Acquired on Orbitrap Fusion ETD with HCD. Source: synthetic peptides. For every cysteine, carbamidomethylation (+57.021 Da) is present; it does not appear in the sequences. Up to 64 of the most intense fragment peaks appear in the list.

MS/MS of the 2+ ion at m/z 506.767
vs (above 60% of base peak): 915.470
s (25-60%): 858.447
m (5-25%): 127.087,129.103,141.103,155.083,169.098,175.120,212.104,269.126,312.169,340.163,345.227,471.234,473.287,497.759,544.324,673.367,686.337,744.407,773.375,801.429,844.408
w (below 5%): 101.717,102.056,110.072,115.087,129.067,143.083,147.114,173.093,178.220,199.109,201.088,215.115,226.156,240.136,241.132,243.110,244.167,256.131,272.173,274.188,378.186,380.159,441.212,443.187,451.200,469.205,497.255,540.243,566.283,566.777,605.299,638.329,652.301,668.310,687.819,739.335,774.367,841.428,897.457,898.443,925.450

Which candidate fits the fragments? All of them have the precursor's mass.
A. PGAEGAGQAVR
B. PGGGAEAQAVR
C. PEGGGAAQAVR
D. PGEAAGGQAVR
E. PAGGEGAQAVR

Option B. Matched b and y ion counts: 10 for A, 18 for B, 10 for C, 10 for D and 12 for E.

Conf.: confident
Labelled peaks:
102.056 → E immonium
127.087 → a2
129.067 → internal GA
155.083 → b2
173.093 → internal AE-28
175.120 → y1
201.088 → internal AE
212.104 → b3
241.132 → a4
243.110 → internal GGGA
269.126 → b4
274.188 → y2
312.169 → a5
340.163 → b5
345.227 → y3
441.212 → a6
451.200 → b6-18
469.205 → b6
473.287 → y4
497.759 → precursor-18(2+)
540.243 → b7
544.324 → y5
668.310 → b8
673.367 → y6
739.335 → b9
744.407 → y7
801.429 → y8
841.428 → y9-17
858.447 → y9
897.457 → y10-18
898.443 → y10-17
915.470 → y10